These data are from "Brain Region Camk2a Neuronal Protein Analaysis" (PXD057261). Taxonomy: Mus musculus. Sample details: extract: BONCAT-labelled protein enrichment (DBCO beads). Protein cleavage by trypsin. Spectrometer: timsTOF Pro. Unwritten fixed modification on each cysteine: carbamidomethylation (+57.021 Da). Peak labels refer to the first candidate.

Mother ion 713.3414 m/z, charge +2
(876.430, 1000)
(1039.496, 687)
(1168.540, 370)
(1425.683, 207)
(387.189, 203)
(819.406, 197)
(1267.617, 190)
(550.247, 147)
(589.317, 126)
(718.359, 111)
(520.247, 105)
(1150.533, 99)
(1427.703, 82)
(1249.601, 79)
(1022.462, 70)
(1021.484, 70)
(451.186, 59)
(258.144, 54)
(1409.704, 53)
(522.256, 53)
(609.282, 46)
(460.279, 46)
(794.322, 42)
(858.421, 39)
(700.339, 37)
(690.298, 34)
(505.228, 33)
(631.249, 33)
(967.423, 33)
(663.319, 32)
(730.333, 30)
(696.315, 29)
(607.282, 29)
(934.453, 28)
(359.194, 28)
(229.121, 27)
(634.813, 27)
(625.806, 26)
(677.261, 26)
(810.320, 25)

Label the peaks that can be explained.
y4 460.28; y5 +E 589.32; y6 +E 718.36; y7 +T 819.41; y8 +G 876.43; y9 +Y 1039.50; y9^2 520.25; y10 +E 1168.54; y11 +V 1267.62; b3 +SAV 258.14; b4 +E 387.19; b5 +Y 550.25; b6 +G 607.28; y6-H2O 700.34; y8-H2O 858.42; y9-H2O 1021.48; y9-NH3 1022.46; y10-H2O 1150.53; y11-H2O 1249.60; b7-H2O 690.30; a4 359.19; a5 522.26

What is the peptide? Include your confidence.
{"SAVEYGTEEDVVK": 0.99}

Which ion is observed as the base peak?
Identity of m/z 876.430: y8 - the last 8 residues (GTEEDVVK), charge 1+.